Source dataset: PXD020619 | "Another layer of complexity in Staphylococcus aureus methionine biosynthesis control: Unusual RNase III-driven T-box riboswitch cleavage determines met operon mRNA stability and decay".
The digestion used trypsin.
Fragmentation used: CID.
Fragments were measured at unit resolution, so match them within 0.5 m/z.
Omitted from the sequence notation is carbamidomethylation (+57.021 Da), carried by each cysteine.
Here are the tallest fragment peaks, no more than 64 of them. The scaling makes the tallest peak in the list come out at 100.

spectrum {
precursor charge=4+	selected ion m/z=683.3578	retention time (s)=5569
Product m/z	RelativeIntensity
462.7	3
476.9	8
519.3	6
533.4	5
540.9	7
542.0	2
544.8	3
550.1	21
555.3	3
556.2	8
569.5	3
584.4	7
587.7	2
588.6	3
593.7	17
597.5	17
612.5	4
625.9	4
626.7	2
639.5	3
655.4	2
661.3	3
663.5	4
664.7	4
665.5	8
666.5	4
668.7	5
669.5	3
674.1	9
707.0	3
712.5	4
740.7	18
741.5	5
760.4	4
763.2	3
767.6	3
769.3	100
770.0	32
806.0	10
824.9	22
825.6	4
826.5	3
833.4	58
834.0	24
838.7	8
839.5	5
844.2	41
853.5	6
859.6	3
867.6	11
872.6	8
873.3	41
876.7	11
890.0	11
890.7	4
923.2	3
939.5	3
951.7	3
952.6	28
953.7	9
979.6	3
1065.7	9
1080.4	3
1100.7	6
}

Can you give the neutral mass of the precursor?
From (m/z − 1.00728) × 4 we get 2729.402 Da.

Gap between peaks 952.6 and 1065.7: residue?
The spacing comes out at 113.1. That corresponds to leucine or isoleucine (L/I), residue mass 113.1.

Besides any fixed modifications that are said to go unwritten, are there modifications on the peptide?
Yes. To be listed: a heavy SILAC label on R5, a heavy SILAC label on R15 and a heavy SILAC label on K24.

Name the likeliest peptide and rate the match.
ISDER(+10)IEVIQGGSDR(+10)NDTIMNIVK(+8)
Est. probability: 99%

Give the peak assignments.
* 476.9 = b8^2
* 556.2 = y15^3
* 593.7 = y16^3
* 597.5 = b10^2 or b16^3
* 612.5 = y5
* 712.5 = y12^2
* 740.7 = y13^2
* 769.3 = y14^2
* 806.0 = y21^3
* 824.9 = y15-17^2 or y15-18^2
* 833.4 = y15^2
* 844.2 = y22^3
* 853.5 = b7
* 873.3 = y23^3
* 890.0 = y16^2
* 939.5 = y17^2
* 952.6 = b8
* 953.7 = b8 M+1
* 1065.7 = b9